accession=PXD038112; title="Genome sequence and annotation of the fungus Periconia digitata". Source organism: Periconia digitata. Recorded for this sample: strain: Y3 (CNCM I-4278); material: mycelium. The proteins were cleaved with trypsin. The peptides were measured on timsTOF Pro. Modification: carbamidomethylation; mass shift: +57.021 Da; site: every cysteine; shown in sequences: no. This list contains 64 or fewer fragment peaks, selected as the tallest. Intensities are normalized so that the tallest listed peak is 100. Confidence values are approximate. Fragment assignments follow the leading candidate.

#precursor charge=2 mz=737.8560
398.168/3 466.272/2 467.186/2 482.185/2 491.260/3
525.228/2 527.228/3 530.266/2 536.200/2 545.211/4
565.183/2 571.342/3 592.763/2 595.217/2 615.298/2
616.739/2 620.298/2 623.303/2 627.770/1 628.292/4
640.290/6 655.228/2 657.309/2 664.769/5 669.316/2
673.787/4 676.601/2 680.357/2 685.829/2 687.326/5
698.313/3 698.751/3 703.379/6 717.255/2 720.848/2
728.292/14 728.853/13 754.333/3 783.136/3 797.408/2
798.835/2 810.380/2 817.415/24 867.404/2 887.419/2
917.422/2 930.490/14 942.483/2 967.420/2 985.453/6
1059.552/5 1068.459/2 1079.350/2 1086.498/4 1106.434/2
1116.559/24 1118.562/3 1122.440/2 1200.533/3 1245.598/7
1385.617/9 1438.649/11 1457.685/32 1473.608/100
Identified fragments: b5-H2O at 398.168; y9(2+) at 530.266; b6 at 545.211; y11(2+) at 623.303; b7-H2O at 640.290; y6 at 703.379; parent-H2O(2+) at 728.853; b8-H2O at 754.333; y7 at 817.415; y8 at 930.490; b10 at 985.453; y9 at 1059.552; b11 at 1086.498; y10 at 1116.559; b12 at 1200.533; y11 at 1245.598
Peptide call: GATEGELNNVTNQK, 99%
Chemical formula: C59H99N19O25; Monoisotopic mass: 1473.7059 Da; Precursor error: -5.8 ppm; Organism: Periconia digitata; Neutral mass: 1473.697 Da; Order not fixed by the main ion series: G1-T3, N9-V10, Q13-K14